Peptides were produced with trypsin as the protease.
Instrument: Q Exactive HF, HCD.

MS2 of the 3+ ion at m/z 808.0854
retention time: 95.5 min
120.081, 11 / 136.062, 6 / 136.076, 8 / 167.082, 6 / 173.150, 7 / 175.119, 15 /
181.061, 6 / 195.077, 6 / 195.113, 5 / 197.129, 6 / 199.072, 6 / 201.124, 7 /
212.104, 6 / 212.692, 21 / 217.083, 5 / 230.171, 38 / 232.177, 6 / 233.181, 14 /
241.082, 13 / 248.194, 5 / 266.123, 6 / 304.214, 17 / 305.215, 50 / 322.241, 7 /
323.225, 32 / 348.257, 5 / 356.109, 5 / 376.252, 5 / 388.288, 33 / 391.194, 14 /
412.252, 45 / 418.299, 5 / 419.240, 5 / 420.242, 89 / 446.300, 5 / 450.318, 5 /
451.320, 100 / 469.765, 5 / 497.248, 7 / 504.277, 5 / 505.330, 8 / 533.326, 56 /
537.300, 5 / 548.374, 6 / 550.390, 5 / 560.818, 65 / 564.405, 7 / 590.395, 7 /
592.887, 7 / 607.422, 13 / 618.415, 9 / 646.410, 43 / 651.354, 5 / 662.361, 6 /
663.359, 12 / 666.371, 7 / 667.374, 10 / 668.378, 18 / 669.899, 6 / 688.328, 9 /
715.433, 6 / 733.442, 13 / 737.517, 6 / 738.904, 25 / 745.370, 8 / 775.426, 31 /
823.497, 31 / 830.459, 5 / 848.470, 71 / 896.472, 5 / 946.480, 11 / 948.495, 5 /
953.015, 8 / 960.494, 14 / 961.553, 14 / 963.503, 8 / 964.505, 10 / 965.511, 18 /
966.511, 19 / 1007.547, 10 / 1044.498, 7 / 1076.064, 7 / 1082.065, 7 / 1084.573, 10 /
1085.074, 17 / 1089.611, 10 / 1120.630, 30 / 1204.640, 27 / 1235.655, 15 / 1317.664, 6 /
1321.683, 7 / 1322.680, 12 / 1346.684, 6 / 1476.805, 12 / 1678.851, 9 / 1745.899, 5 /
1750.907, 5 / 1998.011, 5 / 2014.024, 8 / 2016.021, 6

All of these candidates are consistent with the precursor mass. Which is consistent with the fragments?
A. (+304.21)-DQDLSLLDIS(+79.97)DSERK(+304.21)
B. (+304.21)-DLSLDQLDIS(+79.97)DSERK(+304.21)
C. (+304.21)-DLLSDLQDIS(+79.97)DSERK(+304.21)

Choice C ((+304.21)-DLLSDLQDIS(+79.97)DSERK(+304.21)). Number of matched b and y ions: 9 for A, 12 for B and 14 for C.

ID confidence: 0.99
Fragment annotation:
- 199.07: int. SE-H2O
- 201.12: int. LS
- 217.08: int. SE
- 304.21: y2++
- 305.22: tag ion
- 412.25: y4++
- 420.24: b1
- 451.32: y1
- 469.77: y5++
- 504.28: y6-H3PO4++
- 505.33: a2
- 533.33: b2
- 560.82: y7-H3PO4++
- 590.40: y2-NH3
- 607.42: y2
- 618.42: a3
- 646.41: b3
- 715.43: b4-H2O
- 733.44: b4
- 738.90: y10-H3PO4++
- 775.43: p-H3PO4+++
- 823.50: y4
- 830.46: b5-H2O
- 848.47: b5
- 896.47: y13-H3PO4++
- 953.02: y14-H3PO4++
- 961.55: b6
- 1007.55: y6-H3PO4
- 1089.61: b7
- 1120.63: y7-H3PO4
- 1204.64: b8
- 1235.66: y8-H3PO4
- 1476.81: y10-H3PO4
- 1678.85: y12-H3PO4